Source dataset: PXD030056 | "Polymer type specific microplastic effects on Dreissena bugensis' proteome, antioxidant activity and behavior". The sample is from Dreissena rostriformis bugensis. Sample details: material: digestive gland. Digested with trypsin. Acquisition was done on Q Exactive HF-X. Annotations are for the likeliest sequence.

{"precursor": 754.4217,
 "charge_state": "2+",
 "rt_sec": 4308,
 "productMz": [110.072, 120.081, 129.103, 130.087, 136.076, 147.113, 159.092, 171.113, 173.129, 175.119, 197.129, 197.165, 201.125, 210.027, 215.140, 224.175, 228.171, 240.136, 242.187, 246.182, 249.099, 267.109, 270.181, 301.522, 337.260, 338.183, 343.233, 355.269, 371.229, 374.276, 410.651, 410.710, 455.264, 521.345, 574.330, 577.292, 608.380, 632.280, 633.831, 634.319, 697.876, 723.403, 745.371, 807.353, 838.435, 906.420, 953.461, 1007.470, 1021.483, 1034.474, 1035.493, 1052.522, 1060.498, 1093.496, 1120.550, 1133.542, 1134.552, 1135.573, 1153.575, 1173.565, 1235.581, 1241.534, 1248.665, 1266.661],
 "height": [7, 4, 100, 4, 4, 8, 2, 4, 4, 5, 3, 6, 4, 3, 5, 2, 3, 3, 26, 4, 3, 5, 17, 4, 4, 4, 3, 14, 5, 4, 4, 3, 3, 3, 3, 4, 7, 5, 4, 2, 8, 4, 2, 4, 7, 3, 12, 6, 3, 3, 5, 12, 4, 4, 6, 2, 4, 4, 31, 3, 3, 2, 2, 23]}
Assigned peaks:
- 129.103: y1-H2O
- 1153.575: y10
- 242.187: b2
- 1266.661: y11
- 355.269: b3
- 953.461: y8
- 1052.522: y9
- 147.113: y1
- 697.876: y12²⁺
- 838.435: y7
- 608.380: y5
- 215.140: internal-IT
- 1035.493: y9-NH3
- 173.129: internal-TV-CO
- 246.182: y2
- 1134.552: b10
- 633.831: y11²⁺
- 723.403: y6
- 201.125: internal-TV
- 120.081: immonium F
- 337.260: b3-H2O
- 374.276: y3
- 1135.573: y10-H2O
- 130.087: y1-NH3
- 577.292: y10²⁺
- 228.171: y2-H2O
- 197.129: internal-IT-H2O
- 343.233: internal-KIT
- 521.345: y4
- 410.710: y7-H2O²⁺
- 1248.665: y11-H2O
- 224.175: b2-H2O
Call: IKITVDDDSFKVK (0.99)
Modifications: none; Formula: C68H114N16O22; Precursor mass error: -0.3 ppm; Explained intensity: 71%; Source protein: Galectin (DPMN_086800, A0A9D4KT01); Neutral mass: 1506.829 Da